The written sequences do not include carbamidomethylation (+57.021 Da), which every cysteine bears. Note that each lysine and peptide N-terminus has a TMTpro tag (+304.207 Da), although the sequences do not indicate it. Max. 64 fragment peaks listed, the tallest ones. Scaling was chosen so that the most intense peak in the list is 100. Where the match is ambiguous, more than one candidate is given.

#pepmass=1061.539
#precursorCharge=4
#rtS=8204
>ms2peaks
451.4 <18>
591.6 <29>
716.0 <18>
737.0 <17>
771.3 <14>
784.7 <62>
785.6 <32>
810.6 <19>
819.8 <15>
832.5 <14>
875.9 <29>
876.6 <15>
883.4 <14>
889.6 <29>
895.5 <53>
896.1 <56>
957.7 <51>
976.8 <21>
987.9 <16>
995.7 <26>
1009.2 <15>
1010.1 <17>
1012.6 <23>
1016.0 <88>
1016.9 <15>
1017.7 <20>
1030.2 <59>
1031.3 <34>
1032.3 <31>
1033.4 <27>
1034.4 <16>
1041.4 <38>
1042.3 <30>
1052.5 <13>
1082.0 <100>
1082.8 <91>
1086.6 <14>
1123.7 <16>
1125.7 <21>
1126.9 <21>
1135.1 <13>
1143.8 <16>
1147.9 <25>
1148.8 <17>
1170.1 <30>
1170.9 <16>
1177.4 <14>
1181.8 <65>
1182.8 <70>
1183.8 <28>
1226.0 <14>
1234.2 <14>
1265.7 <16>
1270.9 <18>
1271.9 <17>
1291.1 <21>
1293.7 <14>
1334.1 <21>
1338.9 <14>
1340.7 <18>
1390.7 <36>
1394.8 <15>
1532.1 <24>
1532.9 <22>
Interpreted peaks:
y1+: 451.4
y7++: 591.6
b11++: 784.7
y16++: 1041.4
b17++: 1082.0
y7+: 1181.8
b26++: 1532.1
Candidate: GTN[Deamidated]VMVTHYFLPPDDAVPSDDDLGTVPDYNQLK 20% or GTNVMVTHYFLPPDDAVPSDDDLGTVPDYN[Deamidated]QLK 10% or none of these 70%
Positional isomers that this scan does not fully resolve.
Neutral mass: 4242.127 Da

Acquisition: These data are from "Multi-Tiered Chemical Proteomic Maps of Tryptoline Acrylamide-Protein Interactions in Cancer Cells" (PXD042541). Source organism: Homo sapiens. Conditions of this sample: strain: Ramos; material: cells. Digest: trypsin. These are CID spectra. The fragment scans are low resolution (about ±0.5 m/z).